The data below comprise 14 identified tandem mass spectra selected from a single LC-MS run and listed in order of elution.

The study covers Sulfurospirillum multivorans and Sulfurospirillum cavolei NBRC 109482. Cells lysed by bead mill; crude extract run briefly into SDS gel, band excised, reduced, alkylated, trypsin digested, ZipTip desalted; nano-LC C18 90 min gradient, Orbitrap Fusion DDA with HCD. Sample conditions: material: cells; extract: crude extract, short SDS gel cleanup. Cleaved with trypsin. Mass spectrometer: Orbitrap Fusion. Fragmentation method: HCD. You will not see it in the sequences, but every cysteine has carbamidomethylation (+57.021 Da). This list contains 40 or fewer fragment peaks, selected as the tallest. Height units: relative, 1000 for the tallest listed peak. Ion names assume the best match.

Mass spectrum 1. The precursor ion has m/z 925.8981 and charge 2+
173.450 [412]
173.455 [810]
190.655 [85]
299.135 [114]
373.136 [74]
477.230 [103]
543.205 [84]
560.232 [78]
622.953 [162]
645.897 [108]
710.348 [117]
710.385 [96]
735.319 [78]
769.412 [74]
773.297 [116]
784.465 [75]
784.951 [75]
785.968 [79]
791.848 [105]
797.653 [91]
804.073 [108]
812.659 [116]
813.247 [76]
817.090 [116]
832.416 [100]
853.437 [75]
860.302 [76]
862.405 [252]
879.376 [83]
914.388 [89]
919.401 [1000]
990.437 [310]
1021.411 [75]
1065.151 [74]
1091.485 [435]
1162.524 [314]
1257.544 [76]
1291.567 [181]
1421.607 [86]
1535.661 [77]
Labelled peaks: 477.230 y5 | 735.319 y7 +EE | 919.401 y9 +PS | 990.437 y10 +A | 1091.485 y11 +T | 1162.524 y12 +A | 1291.567 y13 +E | 560.232 b6 | 299.135 b4-H2O | 543.205 b6-NH3 | 914.388 b10-H2O | 373.136 int NEE
Candidate: ASSANEEATAPSEESGADK 0.90
Elemental formula: C72H115N21O36
Matched intensity: 43%
Protein's organism: Sulfurospirillum multivorans

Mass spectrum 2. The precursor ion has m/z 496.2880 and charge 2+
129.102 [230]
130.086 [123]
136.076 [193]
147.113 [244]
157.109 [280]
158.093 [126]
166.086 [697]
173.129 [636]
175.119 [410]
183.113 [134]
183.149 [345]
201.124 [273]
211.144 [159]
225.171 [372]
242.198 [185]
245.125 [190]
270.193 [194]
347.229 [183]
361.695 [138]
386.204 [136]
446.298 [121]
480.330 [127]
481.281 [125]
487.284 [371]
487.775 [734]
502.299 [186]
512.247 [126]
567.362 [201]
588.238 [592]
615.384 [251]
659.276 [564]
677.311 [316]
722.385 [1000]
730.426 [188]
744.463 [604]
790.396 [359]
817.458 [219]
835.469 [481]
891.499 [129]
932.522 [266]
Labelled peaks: 175.119 y1 +R | 512.247 y4 +SYS | 722.385 y6 +PI | 361.695 y6 2+ | 835.469 y7 +I | 270.193 b2 +RI | 480.330 b4 +PI | 567.362 b5 +S | 730.426 b6 +Y | 817.458 b7 +S | 157.109 y1-H2O | 158.093 y1-NH3 | 245.125 y2-NH3 | 242.198 a2 | 487.284 precursor-H2O 2+ | 487.775 precursor-NH3 2+ | 136.076 Imm-Y
Candidate: RIPISYSR 0.99
Elemental formula: C44H74N14O12
Matched intensity: 42%

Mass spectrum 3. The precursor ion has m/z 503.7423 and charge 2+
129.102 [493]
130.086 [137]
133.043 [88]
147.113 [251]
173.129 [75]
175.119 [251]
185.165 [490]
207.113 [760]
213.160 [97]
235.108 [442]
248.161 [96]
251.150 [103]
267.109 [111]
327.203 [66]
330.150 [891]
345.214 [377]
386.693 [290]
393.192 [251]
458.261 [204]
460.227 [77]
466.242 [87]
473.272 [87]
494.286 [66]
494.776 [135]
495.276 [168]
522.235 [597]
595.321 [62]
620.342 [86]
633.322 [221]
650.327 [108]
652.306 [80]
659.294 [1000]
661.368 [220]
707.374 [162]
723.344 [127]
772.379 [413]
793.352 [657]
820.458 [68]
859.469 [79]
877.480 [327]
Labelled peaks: 175.119 y1 +R | 393.192 y3 +SM | 522.235 y4 +E | 659.294 y5 +H | 330.150 y5 2+ | 772.379 y6 +I | 386.693 y6 2+ | 460.227 y7 2+ +F | 235.108 b2 +SF | 207.113 a2 | 251.150 int IH | 267.109 int HE
Candidate: SFIHESMR 0.99
Elemental formula: C43H67N13O13S
Matched intensity: 50%
Protein's organism: Sulfurospirillum multivorans
Likely also present: KGLSFGAPTK, 2+, precursor 503.29. Ions: 147.113 y1 | 248.161 y2 | 345.214 y3 | 473.272 y5 | 620.342 y6 | 661.368 b7 | 707.374 y7 | 820.458 y8 | 859.469 b9 | 877.480 y9

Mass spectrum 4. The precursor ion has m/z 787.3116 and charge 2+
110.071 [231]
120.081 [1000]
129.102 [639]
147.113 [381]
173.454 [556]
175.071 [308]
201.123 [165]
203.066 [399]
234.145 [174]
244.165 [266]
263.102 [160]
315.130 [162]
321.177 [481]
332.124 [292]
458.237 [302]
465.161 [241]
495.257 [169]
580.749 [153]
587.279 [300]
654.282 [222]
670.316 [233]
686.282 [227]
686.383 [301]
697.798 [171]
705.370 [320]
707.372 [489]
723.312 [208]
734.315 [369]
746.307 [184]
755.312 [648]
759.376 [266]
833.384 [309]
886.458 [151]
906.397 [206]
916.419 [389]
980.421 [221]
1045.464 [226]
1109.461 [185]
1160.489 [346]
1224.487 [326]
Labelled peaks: 147.113 y1 +K | 234.145 y2 +S | 321.177 y3 +S | 458.237 y4 +H | 587.279 y5 +E | 734.315 y6 +M[Oxidation] | 833.384 y7 +V | 980.421 y8 +M[Oxidation] | 1109.461 y9 +E | 1224.487 y10 +D | 686.282 y11 2+ +F | 203.066 b2 +DS | 465.161 b4 +FD | 129.102 y1-H2O | 670.316 y6-CH4SO | 916.419 y8-CH4SO | 1045.464 y9-CH4SO | 1160.489 y10-CH4SO | 654.282 y11-CH4SO 2+ | 332.124 b3-H2O | 175.071 a2 | 755.312 precursor-CH4SO 2+ | 263.102 int FD | 110.071 Imm-H | 120.081 Imm-F
Candidate: DSFDEM[Oxidation]VM[Oxidation]EHSSK 0.99
Elemental formula: C63H96N16O27S2
Matched intensity: 70%
Protein's organism: Sulfurospirillum multivorans

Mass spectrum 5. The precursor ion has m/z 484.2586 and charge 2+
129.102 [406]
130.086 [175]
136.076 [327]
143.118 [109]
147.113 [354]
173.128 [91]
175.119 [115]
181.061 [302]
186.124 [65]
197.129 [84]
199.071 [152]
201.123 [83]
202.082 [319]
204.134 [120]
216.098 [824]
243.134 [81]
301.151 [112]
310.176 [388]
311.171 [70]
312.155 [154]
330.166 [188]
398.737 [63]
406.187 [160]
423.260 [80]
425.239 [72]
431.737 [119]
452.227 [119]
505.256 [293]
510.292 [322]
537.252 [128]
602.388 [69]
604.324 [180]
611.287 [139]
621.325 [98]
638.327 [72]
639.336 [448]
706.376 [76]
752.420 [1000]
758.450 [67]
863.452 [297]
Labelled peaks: 147.113 y1 +K | 310.176 y2 +Y | 423.260 y3 +L | 510.292 y4 +S | 639.336 y5 +E | 752.420 y6 +I | 216.098 b2 +SQ | 129.102 y1-H2O | 130.086 y1-NH3 | 621.325 y5-H2O | 863.452 y7-NH3 | 431.737 y7-H2O 2+ | 199.071 b2-NH3 | 311.171 b3-H2O | 312.155 b3-NH3 | 173.128 int SL-CO | 201.123 int SL | 243.134 int IE | 330.166 int IES | 136.076 Imm-Y
Candidate: SQIESLYK 0.99
Elemental formula: C43H70N10O15
Matched intensity: 68%
Protein's organism: Sulfurospirillum multivorans

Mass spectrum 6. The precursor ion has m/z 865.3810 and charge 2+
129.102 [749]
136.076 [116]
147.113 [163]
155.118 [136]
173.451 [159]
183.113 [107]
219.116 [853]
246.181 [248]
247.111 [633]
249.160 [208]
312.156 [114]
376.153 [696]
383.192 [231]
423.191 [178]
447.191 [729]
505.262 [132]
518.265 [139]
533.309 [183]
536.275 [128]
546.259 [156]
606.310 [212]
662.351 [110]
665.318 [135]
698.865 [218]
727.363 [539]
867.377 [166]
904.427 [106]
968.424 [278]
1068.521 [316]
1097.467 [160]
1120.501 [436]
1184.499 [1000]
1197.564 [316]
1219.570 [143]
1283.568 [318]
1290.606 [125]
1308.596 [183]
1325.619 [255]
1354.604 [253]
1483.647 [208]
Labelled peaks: 147.113 y1 +K | 423.191 y3 +M[Oxidation]E | 536.275 y4 +L | 665.318 y5 +E | 867.377 y7 +SD | 968.424 y8 +T | 1097.467 y9 +E | 1184.499 y10 +S | 1283.568 y11 +V | 1354.604 y12 +A | 1483.647 y13 +E | 247.111 b2 +M[Oxidation]V | 376.153 b3 +E | 447.191 b4 +A | 546.259 b5 +V | 129.102 y1-H2O | 518.265 y4-H2O | 904.427 y8-CH4SO | 1120.501 y10-CH4SO | 1219.570 y11-CH4SO | 1290.606 y12-CH4SO | 183.113 b2-CH4SO | 312.156 b3-CH4SO | 383.192 b4-CH4SO | 219.116 a2
Candidate: M[Oxidation]VEAVSETSDELM[Oxidation]EK 0.99
Elemental formula: C69H116N16O31S2
Matched intensity: 71%
Protein's organism: Sulfurospirillum multivorans
Likely also present: YLKQEGYEITGSDVK, 2+, precursor 865.44. Ions: 246.181 y2 | 505.262 y5 | 533.309 b4 | 606.310 y6 | 662.351 b5 | 1068.521 y10 | 1197.564 y11 | 1325.619 y12

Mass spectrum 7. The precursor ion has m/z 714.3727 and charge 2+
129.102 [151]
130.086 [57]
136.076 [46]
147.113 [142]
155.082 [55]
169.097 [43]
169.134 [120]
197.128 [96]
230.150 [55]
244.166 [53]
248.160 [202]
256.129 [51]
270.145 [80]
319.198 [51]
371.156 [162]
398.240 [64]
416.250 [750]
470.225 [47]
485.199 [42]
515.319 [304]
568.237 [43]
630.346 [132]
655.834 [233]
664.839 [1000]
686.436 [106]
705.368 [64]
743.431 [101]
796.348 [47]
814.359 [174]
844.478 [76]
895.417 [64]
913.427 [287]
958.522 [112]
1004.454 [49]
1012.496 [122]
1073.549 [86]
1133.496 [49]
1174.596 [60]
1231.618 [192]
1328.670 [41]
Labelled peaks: 147.113 y1 +K | 248.160 y2 +T | 319.198 y3 +A | 416.250 y4 +P | 515.319 y5 +V | 630.346 y6 +D | 743.431 y7 +I | 844.478 y8 +T | 958.522 y9 +N | 1073.549 y10 +D | 1174.596 y11 +T | 1231.618 y12 +G | 1328.670 y13 +P | 664.839 y13 2+ | 197.128 b2 +VP | 470.225 b5 +GTD | 913.427 b9 | 1012.496 b10 +V | 129.102 y1-H2O | 130.086 y1-NH3 | 230.150 y2-H2O | 398.240 y4-H2O | 655.834 y13-H2O 2+ | 895.417 b9-H2O | 169.134 a2 | 705.368 precursor-H2O 2+ | 155.082 int PG | 169.097 int PA | 256.129 int PGT | 270.145 int PAT | 371.156 int PGTD | 485.199 int PGTDN
Candidate: VPGTDNTIDVPATK 0.99
Elemental formula: C61H102N16O23
Matched intensity: 90%
Protein's organism: Sulfurospirillum multivorans

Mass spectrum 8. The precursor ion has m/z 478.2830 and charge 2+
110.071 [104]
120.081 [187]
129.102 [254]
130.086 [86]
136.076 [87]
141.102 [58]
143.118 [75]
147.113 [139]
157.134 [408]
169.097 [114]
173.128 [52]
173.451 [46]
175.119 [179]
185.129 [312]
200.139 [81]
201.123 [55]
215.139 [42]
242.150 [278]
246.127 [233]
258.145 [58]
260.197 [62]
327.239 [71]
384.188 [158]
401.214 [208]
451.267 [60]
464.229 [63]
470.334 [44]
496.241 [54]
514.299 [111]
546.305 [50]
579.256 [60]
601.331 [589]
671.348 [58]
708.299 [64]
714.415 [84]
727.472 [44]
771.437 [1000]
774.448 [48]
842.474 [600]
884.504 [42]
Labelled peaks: 175.119 y1 +R | 401.214 y3 +PE | 514.299 y4 +L | 601.331 y5 +S | 714.415 y6 +L | 771.437 y7 +G | 842.474 y8 +A | 185.129 b2 +IA | 242.150 b3 +G | 384.188 y3-NH3 | 157.134 a2 | 173.128 int LS-CO | 201.123 int LS | 258.145 int GLS
Candidate: IAGLSLPER 0.99
Elemental formula: C42H74N12O13
Matched intensity: 65%
Protein's organism: Sulfurospirillum multivorans

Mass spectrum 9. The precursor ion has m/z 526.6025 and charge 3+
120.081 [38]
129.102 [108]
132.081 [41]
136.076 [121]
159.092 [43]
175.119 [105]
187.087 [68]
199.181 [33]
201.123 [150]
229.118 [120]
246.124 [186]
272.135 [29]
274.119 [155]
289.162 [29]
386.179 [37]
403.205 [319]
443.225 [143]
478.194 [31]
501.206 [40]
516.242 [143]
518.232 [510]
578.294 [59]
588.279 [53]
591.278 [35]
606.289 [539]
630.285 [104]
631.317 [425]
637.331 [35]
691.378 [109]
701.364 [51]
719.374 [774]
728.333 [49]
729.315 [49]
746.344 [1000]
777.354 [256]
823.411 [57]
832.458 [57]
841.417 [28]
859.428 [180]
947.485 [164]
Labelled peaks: 175.119 y1 +R | 289.162 y2 +N | 403.205 y3 +N | 518.232 y4 +D | 631.317 y5 +L | 746.344 y6 +D | 859.428 y7 +I | 443.225 b5 | 606.289 b6 +Y | 719.374 b7 +L | 832.458 b8 +I | 947.485 b9 +D | 272.135 y2-NH3 | 386.179 y3-NH3 | 501.206 y4-NH3 | 728.333 y6-H2O | 729.315 y6-NH3 | 841.417 y7-H2O | 588.279 b6-H2O | 701.364 b7-H2O | 578.294 a6 | 691.378 a7 | 201.123 int ID-CO | 229.118 int ID | 136.076 Imm-Y
Candidate: KGEGAYLIDLDNNR 0.99
Elemental formula: C67H108N20O24
Matched intensity: 79%
Protein's organism: Sulfurospirillum multivorans

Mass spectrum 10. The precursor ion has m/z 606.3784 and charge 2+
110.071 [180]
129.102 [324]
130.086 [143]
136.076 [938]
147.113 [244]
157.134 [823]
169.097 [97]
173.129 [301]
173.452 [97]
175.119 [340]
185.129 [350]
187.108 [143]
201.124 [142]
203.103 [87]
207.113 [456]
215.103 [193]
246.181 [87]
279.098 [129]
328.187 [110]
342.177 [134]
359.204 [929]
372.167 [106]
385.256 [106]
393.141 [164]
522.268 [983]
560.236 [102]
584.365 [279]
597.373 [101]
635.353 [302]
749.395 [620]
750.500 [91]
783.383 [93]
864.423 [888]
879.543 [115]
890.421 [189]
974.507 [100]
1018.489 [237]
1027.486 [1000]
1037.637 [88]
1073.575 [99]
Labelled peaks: 175.119 y1 +R | 385.256 y3 +PL | 203.103 b2 +TT | 1037.637 b9 | 750.500 y6-NH3 | 879.543 y7-NH3 | 597.373 precursor-H2O 2+
Candidate: TTLEILRPLR 0.90
Elemental formula: C54H98N16O15
Matched intensity: 8%
Protein's organism: Sulfurospirillum multivorans
Likely also present: ALYDNLYPSR, 2+, precursor 606.31. Ions: 185.129 b2 | 359.204 y3 | 522.268 y4 | 635.353 y5 | 749.395 y6 | 864.423 y7 | 1027.486 y8

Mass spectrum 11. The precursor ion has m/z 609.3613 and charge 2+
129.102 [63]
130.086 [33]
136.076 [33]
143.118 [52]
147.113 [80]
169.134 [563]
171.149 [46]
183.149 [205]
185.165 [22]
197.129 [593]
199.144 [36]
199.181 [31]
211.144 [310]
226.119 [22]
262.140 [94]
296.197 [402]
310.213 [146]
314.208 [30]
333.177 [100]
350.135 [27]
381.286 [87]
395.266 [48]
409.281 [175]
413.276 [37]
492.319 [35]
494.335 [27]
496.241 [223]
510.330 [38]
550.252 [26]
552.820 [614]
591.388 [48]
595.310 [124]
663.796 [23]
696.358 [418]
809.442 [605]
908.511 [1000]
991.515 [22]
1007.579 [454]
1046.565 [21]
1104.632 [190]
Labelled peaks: 147.113 y1 +K | 262.140 y2 +D | 333.177 y3 +A | 496.241 y4 +Y | 595.310 y5 +V | 696.358 y6 +T | 809.442 y7 +I | 908.511 y8 +V | 1007.579 y9 +V | 1104.632 y10 +P | 552.820 y10 2+ | 211.144 b2 +IP | 310.213 b3 +V | 409.281 b4 +V | 129.102 y1-H2O | 130.086 y1-NH3 | 183.149 a2 | 381.286 a4 | 169.134 int PV-CO | 171.149 int VV-CO | 197.129 int PV | 199.144 int VV | 296.197 int PVV | 314.208 int VIT | 350.135 int YAD | 413.276 int VVIT | 510.330 int PVVIT | 136.076 Imm-Y
Candidate: IPVVITVYADK 0.99
Elemental formula: C58H96N12O16
Matched intensity: 95%

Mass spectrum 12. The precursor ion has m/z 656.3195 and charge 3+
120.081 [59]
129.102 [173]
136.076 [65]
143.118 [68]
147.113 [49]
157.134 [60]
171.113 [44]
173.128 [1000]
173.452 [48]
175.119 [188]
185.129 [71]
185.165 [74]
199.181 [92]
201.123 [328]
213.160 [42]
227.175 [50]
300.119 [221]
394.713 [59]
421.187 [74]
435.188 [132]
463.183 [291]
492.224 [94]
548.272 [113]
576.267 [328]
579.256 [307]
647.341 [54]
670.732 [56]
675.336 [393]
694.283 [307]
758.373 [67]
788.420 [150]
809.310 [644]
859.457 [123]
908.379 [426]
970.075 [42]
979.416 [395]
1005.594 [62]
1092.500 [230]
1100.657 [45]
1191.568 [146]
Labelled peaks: 175.119 y1 +R | 421.187 y3 +MD | 492.224 y4 +A | 579.256 y5 +S | 694.283 y6 +D | 809.310 y7 +D | 908.379 y8 +V | 979.416 y9 +A | 1092.500 y10 +L | 1191.568 y11 +V | 201.123 b2 +TV | 758.373 b7-H2O | 173.128 a2 | 143.118 int AV-CO | 157.134 int LA-CO | 171.113 int AV | 185.129 int LA | 185.165 int IV-CO | 213.160 int IV | 300.119 int PSD | 463.183 int PSDY | 576.267 int PSDYI | 675.336 int PSDYIV | 136.076 Imm-Y
Candidate: TVPSDYIVLAVDDSAMDR 0.99
Elemental formula: C84H135N21O31S
Matched intensity: 82%
Protein's organism: Sulfurospirillum multivorans

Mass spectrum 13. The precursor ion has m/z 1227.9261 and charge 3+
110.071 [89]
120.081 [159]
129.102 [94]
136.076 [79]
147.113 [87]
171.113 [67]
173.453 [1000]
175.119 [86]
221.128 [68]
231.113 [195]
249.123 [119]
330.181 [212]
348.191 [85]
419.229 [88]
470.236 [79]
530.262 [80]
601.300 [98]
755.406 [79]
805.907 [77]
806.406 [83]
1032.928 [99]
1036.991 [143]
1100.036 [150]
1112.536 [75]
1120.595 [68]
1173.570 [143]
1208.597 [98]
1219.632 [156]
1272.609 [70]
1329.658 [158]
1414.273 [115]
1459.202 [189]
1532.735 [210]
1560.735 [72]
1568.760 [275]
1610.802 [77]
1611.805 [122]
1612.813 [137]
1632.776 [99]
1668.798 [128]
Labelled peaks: 147.113 y1 +K | 470.236 y4 +HDA | 755.406 y7 +TAL | 1610.802 y15 | 805.907 y15 2+ | 1272.609 y23 2+ | 249.123 b2 +FT | 348.191 b3 +V | 419.229 b4 +A | 129.102 y1-H2O | 231.113 b2-H2O | 330.181 b3-H2O | 530.262 b5-H2O | 601.300 b6-H2O | 221.128 a2 | 110.071 Imm-H | 120.081 Imm-F | 806.406 y15 2+ isotope | 1611.805 y15 isotope | 1612.813 y15 2nd isotope
Candidate: FTVAEAFCVLEAHISHMQPETQESALTALHDAK 0.90
Elemental formula: C161H249N43O52S2
Matched intensity: 38%
Protein's organism: Sulfurospirillum multivorans

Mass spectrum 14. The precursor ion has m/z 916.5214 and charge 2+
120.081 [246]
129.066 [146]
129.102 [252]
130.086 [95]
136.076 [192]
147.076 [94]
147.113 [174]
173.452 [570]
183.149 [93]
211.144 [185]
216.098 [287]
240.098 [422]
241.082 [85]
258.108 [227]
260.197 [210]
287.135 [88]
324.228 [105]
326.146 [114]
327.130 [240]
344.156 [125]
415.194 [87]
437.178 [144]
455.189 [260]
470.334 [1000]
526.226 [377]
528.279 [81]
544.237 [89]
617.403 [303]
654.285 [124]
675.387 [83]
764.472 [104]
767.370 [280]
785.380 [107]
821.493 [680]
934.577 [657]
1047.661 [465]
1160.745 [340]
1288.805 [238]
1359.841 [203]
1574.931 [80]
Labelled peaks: 147.113 y1 +K | 260.197 y2 +I | 470.334 y4 +PI | 617.403 y5 +F | 764.472 y6 +F | 821.493 y7 +G | 934.577 y8 +L | 1047.661 y9 +I | 1160.745 y10 +L | 1288.805 y11 +Q | 1359.841 y12 +A | 1574.931 y14 +SQ | 258.108 b2 +EQ | 544.237 b5 +SQA | 785.380 b7 +QL | 129.102 y1-H2O | 130.086 y1-NH3 | 240.098 b2-H2O | 241.082 b2-NH3 | 327.130 b3-H2O | 455.189 b4-H2O | 526.226 b5-H2O | 654.285 b6-H2O | 767.370 b7-H2O | 183.149 int PI-CO | 211.144 int PI | 216.098 int QS | 287.135 int SQA | 324.228 int PII | 326.146 int QSQ-H2O | 344.156 int QSQ | 415.194 int QSQA | 120.081 Imm-F
Candidate: EQSQAQLILGFFPIIK 0.99
Elemental formula: C87H138N20O23
Matched intensity: 86%
Protein's organism: Sulfurospirillum multivorans